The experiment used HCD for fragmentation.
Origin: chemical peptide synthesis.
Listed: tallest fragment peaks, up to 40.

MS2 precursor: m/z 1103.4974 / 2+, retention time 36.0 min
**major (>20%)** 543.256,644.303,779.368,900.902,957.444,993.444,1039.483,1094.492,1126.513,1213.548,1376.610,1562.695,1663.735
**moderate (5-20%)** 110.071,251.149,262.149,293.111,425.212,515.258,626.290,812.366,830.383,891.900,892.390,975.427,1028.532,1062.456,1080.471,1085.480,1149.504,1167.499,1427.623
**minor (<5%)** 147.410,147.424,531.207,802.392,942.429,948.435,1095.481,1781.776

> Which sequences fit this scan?
* YEIHTWYSSPYPQEYSR (prob. 99%)

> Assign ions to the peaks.
1094.492 is p-H2O++; 900.902 is y14++; 1376.610 is y11; 1039.483 is y8; 957.444 is y15++; 1562.695 is y12; 1663.735 is y13; 1213.548 is y10; 644.303 is b5; 779.368 is y6; 543.256 is b4; 993.444 is b7; 1126.513 is y9; 830.383 is b6; 1427.623 is b11; 891.900 is y14-H2O++; 1149.504 is b9-H2O; 812.366 is b6-H2O; 1167.499 is b9; 1080.471 is b8; 626.290 is b5-H2O; 262.149 is y2; 515.258 is a4; 1062.456 is b8-H2O; 251.149 is internal IH; 892.390 is y14-NH3++; 425.212 is y3; 293.111 is b2; 975.427 is b7-H2O; 110.071 is imm H; 948.435 is y15-H2O++; 1781.776 is b14; 942.429 is y7; 802.392 is a6

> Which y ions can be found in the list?
y2, y3, y6, y7, y8, y9, y10, y11, y12, y13, y14 and y15.

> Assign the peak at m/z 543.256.
The ion observed at m/z 543.256 is b4. It represents the first 4 residues (YEIH), charge 1+.

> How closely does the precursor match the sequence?
The mass error is 0.0 ppm, as the calculated m/z is 1103.4974.